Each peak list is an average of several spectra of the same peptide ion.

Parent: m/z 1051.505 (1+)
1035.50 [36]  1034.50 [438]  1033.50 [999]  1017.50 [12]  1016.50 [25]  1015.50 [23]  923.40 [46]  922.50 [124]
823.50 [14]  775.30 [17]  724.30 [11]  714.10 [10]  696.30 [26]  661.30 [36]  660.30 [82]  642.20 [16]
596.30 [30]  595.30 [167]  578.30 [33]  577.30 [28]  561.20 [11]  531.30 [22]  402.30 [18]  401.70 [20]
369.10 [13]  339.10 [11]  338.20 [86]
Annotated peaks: 338.20 (y2 +YR), 595.30 (y4 +QE), 922.50 (y7 +VVE), 696.30 (b6-H2O), 1033.50 (p-H2O), 596.30 (y4 13C), 923.40 (y7 13C)
ID: EVVEQEYR, confident, 99%
Mods: none
Molecular formula: C45H70N12O17
Monoisotopic mass: 1050.4982 Da
Intensity explained: 63%
Bonds covered: 3 of 7
Protein's organism: Escherichia coli

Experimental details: The material is from Escherichia coli. Fragmentation type: CID. The fragment scans are low resolution (about ±0.5 m/z).